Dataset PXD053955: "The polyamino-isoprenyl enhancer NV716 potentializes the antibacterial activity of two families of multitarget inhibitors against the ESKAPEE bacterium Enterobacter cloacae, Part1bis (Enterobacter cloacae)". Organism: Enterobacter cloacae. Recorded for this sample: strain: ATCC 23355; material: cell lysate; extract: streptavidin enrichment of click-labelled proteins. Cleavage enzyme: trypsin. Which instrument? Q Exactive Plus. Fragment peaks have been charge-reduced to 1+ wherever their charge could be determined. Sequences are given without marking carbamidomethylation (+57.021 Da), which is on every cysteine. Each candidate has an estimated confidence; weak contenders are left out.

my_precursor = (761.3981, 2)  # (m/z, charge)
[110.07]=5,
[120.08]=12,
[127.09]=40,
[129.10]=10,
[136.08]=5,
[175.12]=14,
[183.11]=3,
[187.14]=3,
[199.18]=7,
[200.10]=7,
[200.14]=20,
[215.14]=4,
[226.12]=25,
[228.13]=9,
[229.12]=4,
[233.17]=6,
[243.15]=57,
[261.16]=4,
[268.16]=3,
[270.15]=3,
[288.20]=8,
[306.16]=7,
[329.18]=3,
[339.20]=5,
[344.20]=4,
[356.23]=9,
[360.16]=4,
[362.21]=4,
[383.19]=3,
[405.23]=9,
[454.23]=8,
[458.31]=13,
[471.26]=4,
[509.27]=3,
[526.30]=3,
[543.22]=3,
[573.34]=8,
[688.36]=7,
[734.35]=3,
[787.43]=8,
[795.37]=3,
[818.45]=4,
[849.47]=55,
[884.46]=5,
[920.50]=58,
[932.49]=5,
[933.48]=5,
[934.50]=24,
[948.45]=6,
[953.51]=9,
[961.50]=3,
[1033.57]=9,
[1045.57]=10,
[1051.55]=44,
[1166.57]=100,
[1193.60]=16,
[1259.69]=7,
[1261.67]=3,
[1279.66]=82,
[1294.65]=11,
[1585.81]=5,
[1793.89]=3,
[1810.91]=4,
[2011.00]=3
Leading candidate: AK[Carbamyl]IDMASPFIVMR (0.90)
Modifications: carbamylation on K2
Calculated monoisotopic mass: 1520.7843 Da
Error: -1.8 ppm
Share of listed intensity explained: 61%
Cleavages seen: 8 of 12
Source protein: Glutamine--tRNA ligase (glnS, A0ABD0BRV9)
Residues: 175-187
Organism: Enterobacter cloacae
Observed mass: 1520.782 Da
Peaks accounted for: {"y_10": 1166.57, "y_11": 1279.66, "y_8": 920.50, "b_2": 243.15, "y_7": 849.47, "y_9": 1051.55, "b_2-NH3": 226.12, "y_1": 175.12, "F immonium": 120.08, "y_3": 405.23, "b_3": 356.23, "b_4-NH3": 454.23, "y_2": 306.16, "int(FI-CO)": 233.17, "b_3-NH3": 339.20, "int(IDM)": 360.16, "int(FI)": 261.16, "b_4": 471.26, "int(ID)": 229.12}